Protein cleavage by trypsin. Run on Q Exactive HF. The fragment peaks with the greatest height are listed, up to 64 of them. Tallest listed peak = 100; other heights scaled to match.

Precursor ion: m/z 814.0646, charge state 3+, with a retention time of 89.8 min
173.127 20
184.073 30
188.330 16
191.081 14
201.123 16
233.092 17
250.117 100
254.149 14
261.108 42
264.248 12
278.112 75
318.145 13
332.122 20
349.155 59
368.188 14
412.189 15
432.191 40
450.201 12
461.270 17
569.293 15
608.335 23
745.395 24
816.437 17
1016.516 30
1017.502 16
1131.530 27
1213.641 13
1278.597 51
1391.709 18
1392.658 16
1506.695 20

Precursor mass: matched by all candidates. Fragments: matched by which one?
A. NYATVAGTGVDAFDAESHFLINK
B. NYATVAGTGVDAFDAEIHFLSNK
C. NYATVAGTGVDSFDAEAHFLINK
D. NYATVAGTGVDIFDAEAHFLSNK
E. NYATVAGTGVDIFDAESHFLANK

(D)

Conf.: high
Ion assignments: {"y4+": 461.270, "y5+": 608.335, "y6+": 745.395, "y7+": 816.437, "y9+": 1016.516, "y10+": 1131.530, "y11+": 1278.597, "y12+": 1391.709, "y13+": 1506.695, "b2+": 278.112, "b3+": 349.155, "b4+": 450.201, "b3-NH3+": 332.122, "b4-H2O+": 432.191, "a2+": 250.117, "int(TV-CO)": 173.127, "int(TV)": 201.123}